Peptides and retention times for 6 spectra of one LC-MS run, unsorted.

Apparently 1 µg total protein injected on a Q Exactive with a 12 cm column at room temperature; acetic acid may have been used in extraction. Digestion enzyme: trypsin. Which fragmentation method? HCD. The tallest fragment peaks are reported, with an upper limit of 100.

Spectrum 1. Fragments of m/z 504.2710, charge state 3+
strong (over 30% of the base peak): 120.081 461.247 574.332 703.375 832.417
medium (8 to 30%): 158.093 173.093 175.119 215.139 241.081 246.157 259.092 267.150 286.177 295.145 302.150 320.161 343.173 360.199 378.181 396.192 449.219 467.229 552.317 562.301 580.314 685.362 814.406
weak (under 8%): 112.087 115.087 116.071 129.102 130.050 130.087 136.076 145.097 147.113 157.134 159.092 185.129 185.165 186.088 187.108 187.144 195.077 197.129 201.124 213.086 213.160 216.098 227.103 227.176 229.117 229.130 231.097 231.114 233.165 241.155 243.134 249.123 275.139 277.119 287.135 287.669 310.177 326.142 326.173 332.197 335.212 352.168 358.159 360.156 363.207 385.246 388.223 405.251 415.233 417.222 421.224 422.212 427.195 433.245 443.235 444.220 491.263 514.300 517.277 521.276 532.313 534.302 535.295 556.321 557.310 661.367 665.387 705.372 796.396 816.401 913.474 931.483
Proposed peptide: FFTALVEELTNAR (very strong)
Labelled peaks:
y1 175.119
y2 246.157
y3 360.199
y4 461.247
y5 574.332
y5^2+ 287.669
y6 703.375
y7 832.417
y8 931.483
b2 295.145
b3 396.192
b4 467.229
b5 580.314
y1-17 158.093
y2-17 229.130
y3-17 343.173
y4-18 443.235
y4-17 444.220
y5-18 556.321
y5-17 557.310
y6-18 685.362
y7-18 814.406
y8-18 913.474
b3-18 378.181
b4-18 449.219
b5-18 562.301
b6-18 661.367
a2 267.150
a5 552.317
int. TA-28 145.097
int. AL-28 157.134
int. TA 173.093
int. AL 185.129
int. LV-28 185.165
int. NA 186.088
int. LT-28 187.144
int. LT-18 197.129
int. VE-28 201.124
int. LV 213.160
int. LT 215.139
int. TN 216.098
int. VE 229.117
int. EE-28 231.097
int. FT-18 231.114
int. EE-18 241.081
int. EL 243.134
int. FT 249.123
int. EE 259.092
int. TAL 286.177
int. TNA 287.135
int. FTA-18 302.150
int. FTA 320.161
int. VEE 358.159
int. TALV 385.246
int. FTAL 433.245
imm. R-17 112.087
imm. F 120.081
Recorded at 76.5 min

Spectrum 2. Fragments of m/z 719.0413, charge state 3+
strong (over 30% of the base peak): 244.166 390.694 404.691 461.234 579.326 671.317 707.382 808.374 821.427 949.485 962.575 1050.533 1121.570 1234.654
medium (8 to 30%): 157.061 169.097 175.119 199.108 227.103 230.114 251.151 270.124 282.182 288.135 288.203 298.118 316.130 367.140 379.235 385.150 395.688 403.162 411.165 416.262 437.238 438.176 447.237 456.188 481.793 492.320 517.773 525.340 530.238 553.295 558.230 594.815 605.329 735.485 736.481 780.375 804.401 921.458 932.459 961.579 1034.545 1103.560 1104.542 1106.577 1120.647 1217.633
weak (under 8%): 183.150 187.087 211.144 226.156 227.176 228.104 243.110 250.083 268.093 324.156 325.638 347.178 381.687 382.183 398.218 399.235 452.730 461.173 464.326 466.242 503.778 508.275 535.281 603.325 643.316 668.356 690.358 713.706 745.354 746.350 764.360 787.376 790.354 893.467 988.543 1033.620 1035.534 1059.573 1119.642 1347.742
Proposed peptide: DGTHFLHILATQNQYQLR (very strong)
Labelled peaks:
y1 175.119
y2 288.203
y3 416.262
y4 579.326
y5 707.382
y6 821.427
y7 949.485
y8 1050.533
y9 1121.570
y10 1234.654
y11 1347.742
b4 411.165
b5 558.230
b6 671.317
b7 808.374
b7^2+ 404.691
b8 921.458
b8^2+ 461.234
b9 1034.545
b9^2+ 517.773
b10^2+ 553.295
y3-17 399.235
y5-17 690.358
y6-17 804.401
y7-17 932.459
y9-18 1103.560
y9-17 1104.542
y10-17 1217.633
b7-18^2+ 395.688
b11-18^2+ 594.815
a5 530.238
a6 643.316
a7 780.375
a8 893.467
int. IL 227.176
int. TQ 230.114
int. QN 243.110
int. LH 251.151
int. HFL 398.218
int. HFLH 535.281
Recorded at 52.5 min

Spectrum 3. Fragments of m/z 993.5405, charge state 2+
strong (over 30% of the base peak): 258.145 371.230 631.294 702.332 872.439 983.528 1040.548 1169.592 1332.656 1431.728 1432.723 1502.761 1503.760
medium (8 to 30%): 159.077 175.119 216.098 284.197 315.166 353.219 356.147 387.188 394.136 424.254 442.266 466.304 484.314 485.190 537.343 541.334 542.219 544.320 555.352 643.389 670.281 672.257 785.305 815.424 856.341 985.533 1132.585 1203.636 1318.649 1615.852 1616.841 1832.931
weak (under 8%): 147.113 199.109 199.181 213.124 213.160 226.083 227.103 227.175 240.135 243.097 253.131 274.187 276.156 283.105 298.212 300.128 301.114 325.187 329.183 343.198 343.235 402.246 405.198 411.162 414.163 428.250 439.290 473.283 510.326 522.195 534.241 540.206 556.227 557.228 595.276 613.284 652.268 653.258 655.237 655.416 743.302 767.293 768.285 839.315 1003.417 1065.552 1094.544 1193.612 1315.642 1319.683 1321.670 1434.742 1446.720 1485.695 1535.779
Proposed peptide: SAVLIAVYEGPNEVAAQVR (very strong)
Labelled peaks:
y1 175.119
y2 274.187
y3 402.246
y4 473.283
y5 544.320
y6 643.389
y9 983.528
y10 1040.548
y11 1169.592
y12 1332.656
y13 1431.728
y14 1502.761
y15 1615.852
b2 159.077
b3 258.145
b4 371.230
b5 484.314
b6 555.352
b3-18 240.135
b4-18 353.219
b5-18 466.304
b6-18 537.343
b10-18 985.533
a4 343.235
int. LI-28 199.181
int. VL 213.160
int. LI 227.175
int. AVL 284.197
int. LIA 298.212
y13 isotope 1432.723
y14 isotope 1503.760
Recorded at 58.7 min

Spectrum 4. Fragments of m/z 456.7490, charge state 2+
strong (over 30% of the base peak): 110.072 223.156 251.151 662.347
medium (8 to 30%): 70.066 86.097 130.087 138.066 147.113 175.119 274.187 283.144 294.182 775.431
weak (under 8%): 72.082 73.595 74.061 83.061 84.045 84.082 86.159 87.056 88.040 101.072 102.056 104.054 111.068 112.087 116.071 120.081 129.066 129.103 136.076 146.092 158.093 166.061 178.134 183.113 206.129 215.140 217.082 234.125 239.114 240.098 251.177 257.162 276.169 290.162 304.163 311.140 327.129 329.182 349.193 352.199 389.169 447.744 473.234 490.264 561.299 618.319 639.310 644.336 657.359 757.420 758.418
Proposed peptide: HLTASEVR (very strong)
Labelled peaks:
y1 175.119
y2 274.187
y4 490.264
y5 561.299
y6 662.347
y7 775.431
b2 251.151
b3 352.199
b6 639.310
y1-17 158.093
y2-17 257.162
y4-17 473.234
y6-18 644.336
y7-18 757.420
a2 223.156
p-18^2+ 447.744
int. LT 215.140
int. SE 217.082
int. TASE 389.169
imm. V 72.082
imm. T 74.061
imm. E-18 84.045
imm. L/I 86.097
imm. E 102.056
imm. H 110.072
imm. R-17 112.087
Recorded at 9.1 min

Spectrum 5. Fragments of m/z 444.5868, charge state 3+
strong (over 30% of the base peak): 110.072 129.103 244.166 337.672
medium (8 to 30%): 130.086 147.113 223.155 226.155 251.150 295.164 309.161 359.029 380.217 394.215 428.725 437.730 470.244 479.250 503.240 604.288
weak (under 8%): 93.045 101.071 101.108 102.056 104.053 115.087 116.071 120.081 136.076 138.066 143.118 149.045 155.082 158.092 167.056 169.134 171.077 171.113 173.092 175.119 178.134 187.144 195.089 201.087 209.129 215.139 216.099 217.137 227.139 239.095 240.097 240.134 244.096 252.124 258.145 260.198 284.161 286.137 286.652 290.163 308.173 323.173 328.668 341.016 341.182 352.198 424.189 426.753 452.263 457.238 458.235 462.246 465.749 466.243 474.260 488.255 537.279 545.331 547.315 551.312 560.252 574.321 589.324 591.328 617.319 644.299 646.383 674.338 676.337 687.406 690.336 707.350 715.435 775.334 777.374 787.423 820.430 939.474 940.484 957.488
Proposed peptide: HLTQHGISTIPK (very strong)
Labelled peaks:
y1 147.113
y2 244.166
y5 545.331
y7 715.435
y8^2+ 426.753
b2 251.150
b3 352.198
b5 617.319
b5^2+ 309.161
b6 674.338
b6^2+ 337.672
b7 787.423
b7^2+ 394.215
b8^2+ 437.730
b9^2+ 488.255
y1-18 129.103
y1-17 130.086
y2-18 226.155
y2-17 227.139
b4-18 462.246
b6-18^2+ 328.668
b8-18^2+ 428.725
b9-18 957.488
b9-18^2+ 479.250
a2 223.155
a5 589.324
int. GI-28 143.118
int. GI 171.113
int. LT-28 187.144
int. HG 195.089
int. LT 215.139
int. GIS-18 240.134
int. GIS 258.145
int. HGI 308.173
imm. Q 101.071
imm. K 101.108
imm. H 110.072
Recorded at 14.2 min

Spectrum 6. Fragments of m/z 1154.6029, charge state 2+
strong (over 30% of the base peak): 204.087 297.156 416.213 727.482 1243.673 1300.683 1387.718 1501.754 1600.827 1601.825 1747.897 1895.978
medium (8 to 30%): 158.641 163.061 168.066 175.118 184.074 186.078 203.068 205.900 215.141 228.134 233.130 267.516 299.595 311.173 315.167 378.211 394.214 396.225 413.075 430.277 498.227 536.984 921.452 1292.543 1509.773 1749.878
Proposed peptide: LNSVFFVNSGSEANDLALALAR (very strong)
Labelled peaks:
y1 175.118
y4 430.277
y7 727.482
y12 1243.673
y13 1300.683
y14 1387.718
y15 1501.754
y16 1600.827
y17 1747.897
b2 228.134
b3 315.167
b3-18 297.156
b4-18 396.225
int. VFF 394.214
y16 isotope 1601.825
Recorded at 77.0 min